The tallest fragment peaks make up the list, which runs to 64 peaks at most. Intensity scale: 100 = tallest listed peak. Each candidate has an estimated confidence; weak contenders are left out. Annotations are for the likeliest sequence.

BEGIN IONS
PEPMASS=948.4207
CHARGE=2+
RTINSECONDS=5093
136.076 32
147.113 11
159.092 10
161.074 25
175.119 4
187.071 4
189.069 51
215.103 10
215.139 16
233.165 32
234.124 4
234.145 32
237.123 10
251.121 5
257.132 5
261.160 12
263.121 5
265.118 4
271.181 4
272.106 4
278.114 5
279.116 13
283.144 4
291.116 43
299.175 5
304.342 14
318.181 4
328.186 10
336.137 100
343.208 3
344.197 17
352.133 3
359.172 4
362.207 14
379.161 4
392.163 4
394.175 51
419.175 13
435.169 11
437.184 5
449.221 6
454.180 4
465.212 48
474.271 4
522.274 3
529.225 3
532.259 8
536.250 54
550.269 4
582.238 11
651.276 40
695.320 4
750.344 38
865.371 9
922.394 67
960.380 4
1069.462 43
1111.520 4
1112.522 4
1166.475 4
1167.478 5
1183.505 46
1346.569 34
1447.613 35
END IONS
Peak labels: imm. Y at 136.076, y1 at 147.113, a2 at 161.074, internal DA at 187.071, b2 at 189.069, internal DV at 215.103, internal LT at 215.139, internal FL-28 at 233.165, y2 at 234.145, internal TY-28 at 237.123, internal MF-28 at 251.121, internal FL at 261.160, internal TY at 265.118, internal YN at 278.114, internal MF at 279.116, b3 at 336.137, internal FLT-18 at 344.197, internal FLT at 362.207, internal TYN at 379.161, y3 at 394.175, b4 at 449.221, y4 at 465.212, a5 at 522.274, b5-18 at 532.259, y5 at 536.250, b5 at 550.269, y6 at 651.276, b6-18 at 695.320, y7 at 750.344, y8 at 865.371, y9 at 922.394, y10 at 1069.462, y11-17 at 1166.475, y11-17+i at 1167.478, y11 at 1183.505, y12 at 1346.569, y13 at 1447.613
Possible identities: {"GMFLTYNFGDVDAAC[Carbamidomethyl]SK": "very high, 99%"}
Monoisotopic mass: 1894.8230 Da
Share of listed intensity explained: 82%
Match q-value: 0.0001

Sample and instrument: For digestion, trypsin was used. The spectra were recorded on Q Exactive.